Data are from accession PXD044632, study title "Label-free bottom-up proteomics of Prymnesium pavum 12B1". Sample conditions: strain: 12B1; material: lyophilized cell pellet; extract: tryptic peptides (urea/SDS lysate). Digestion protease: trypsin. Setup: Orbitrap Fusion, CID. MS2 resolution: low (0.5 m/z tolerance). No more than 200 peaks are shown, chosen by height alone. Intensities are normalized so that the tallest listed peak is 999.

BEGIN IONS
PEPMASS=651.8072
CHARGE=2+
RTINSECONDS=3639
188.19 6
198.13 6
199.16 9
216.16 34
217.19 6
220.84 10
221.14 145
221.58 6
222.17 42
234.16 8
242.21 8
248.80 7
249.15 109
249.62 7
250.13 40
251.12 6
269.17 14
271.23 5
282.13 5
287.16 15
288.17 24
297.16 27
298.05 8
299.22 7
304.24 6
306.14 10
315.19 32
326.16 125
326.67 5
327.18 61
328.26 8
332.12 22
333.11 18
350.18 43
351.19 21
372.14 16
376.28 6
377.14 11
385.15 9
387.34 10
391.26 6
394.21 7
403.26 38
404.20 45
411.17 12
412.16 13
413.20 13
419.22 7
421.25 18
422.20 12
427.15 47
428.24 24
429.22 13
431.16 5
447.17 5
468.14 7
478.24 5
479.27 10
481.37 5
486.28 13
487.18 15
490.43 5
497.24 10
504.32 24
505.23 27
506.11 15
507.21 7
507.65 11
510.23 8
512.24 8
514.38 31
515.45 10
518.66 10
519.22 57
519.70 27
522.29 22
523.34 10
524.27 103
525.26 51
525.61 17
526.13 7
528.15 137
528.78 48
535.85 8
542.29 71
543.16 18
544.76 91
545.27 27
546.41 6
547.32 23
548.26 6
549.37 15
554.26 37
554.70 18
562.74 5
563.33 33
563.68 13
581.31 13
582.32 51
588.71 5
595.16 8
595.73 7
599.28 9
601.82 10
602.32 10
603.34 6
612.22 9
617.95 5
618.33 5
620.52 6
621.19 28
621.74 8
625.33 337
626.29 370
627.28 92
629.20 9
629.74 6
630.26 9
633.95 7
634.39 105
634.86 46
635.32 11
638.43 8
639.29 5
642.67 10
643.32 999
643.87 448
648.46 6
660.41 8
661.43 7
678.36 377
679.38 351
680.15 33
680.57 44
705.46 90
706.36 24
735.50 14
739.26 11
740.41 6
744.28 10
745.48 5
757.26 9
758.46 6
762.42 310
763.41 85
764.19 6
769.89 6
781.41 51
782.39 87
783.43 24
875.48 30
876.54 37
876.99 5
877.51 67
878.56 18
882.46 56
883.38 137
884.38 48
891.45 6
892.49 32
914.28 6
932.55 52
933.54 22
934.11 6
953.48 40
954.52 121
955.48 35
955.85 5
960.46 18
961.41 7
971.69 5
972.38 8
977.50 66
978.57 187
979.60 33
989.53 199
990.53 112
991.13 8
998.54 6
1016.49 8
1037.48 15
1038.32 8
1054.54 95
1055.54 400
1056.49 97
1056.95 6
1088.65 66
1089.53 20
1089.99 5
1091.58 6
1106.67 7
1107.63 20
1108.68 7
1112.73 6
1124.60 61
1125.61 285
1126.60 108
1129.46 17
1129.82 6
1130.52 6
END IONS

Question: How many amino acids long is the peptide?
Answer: 11 residues long.

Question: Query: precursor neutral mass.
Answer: A neutral mass of 1301.600 Da follows from (m/z − 1.00728) × 2.

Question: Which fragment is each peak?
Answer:
326.16  y2 +FC(+57.02)
427.15  y3 +T
528.15  y4 +T
625.33  y5 +P
781.41  y6 +R
882.46  y7 +T
953.48  y8 +A
1054.54  y9 +T
249.15  b2 +TF
350.18  b3 +T
522.29  b5 +AT
678.36  b6 +R
876.54  b8 +PT
977.50  b9 +T
1124.60  b10 +F
332.12  b3-H2O
403.26  b4-H2O
504.32  b5-H2O
221.14  a2
523.34  b5 iso1

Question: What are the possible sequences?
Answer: TFTATRPTTFC(+57.02) - confident

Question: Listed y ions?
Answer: y2, y3, y4, y5, y6, y7, y8 and y9.